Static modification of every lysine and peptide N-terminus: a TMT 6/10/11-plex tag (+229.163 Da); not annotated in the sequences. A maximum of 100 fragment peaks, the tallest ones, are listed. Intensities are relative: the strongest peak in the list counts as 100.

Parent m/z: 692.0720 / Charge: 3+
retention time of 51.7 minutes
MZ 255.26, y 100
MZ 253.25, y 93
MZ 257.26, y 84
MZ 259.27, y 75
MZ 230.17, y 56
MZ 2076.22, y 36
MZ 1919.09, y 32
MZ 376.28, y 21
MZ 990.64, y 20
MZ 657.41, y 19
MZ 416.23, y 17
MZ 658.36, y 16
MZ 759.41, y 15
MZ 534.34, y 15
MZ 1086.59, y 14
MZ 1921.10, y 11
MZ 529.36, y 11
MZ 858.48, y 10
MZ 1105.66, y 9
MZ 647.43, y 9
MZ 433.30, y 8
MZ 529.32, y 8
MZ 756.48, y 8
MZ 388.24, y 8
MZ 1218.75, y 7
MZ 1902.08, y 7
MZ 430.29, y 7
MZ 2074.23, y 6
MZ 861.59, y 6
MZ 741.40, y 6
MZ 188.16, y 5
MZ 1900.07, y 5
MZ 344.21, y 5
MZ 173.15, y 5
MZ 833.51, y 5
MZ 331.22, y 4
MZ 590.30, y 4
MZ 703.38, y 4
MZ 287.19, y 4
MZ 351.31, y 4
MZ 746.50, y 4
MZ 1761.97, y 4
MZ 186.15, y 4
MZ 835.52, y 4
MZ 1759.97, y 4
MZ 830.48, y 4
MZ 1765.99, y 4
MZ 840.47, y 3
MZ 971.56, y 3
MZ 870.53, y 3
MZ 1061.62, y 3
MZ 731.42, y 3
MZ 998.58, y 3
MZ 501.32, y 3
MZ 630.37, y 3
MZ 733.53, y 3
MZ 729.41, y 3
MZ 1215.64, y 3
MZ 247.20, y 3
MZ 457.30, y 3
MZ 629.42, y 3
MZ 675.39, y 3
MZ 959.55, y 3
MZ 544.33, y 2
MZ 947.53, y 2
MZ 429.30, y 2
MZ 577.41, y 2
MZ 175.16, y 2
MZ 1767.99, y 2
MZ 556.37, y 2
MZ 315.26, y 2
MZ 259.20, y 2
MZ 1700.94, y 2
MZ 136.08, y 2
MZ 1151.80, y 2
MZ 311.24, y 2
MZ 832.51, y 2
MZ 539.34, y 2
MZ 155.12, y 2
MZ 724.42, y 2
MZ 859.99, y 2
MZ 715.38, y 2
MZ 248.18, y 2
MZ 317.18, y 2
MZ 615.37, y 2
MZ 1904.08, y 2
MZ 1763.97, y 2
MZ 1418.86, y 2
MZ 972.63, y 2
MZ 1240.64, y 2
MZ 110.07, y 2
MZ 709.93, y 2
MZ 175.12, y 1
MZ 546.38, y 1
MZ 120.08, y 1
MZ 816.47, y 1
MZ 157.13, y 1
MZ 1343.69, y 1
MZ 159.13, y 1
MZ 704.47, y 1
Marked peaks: 376.28 -> y1+, 433.30 -> y2+, 534.34 -> y3+, 647.43 -> y4+, 746.50 -> y5+, 331.22 -> b1+, 430.29 -> b2+, 529.36 -> b3+, 657.41 -> b4+, 756.48 -> b5+, 870.53 -> b6+, 998.58 -> b7+, 629.42 -> y4-H2O+, 1240.64 -> b10-NH3+, 230.17 -> cleaved tag
Leading candidate: TVVQVNQSDGAVITGK, probability 90%
Modified residues: only the fixed ones | Molecular formula: C84[13C]8H158N22[15N]2O29 | Mass error: +5.1 ppm | Explained intensity: 19% | Bonds covered: 12 of 15 | From protein: Replication protein A 14 kDa subunit B (KIW84_066197, A0A9D4WHJ7) | Species: Pisum sativum | Residues the ladder does not order: S8-A11
Likely also present: GELETVLDEQKK, 3+, precursor 692.74. Ions: 416.23 -> b2+, 529.32 -> b3+, 658.36 -> b4+, 733.53 -> y2+, 759.41 -> b5+, 858.48 -> b6+, 861.59 -> y3+, 971.56 -> b7+, 990.64 -> y4+, 1086.59 -> b8+, 1105.66 -> y5+, 1215.64 -> b9+, 1218.75 -> y6+, 1343.69 -> b10+, 1418.86 -> y8+, 1700.94 -> b11+

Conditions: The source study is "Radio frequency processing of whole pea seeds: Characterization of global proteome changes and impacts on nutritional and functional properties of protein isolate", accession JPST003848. The material is from Lathyrus oleraceus subsp. oleraceus. The protein sample was treated with trypsin for digestion. For these measurements the instrument was Q Exactive.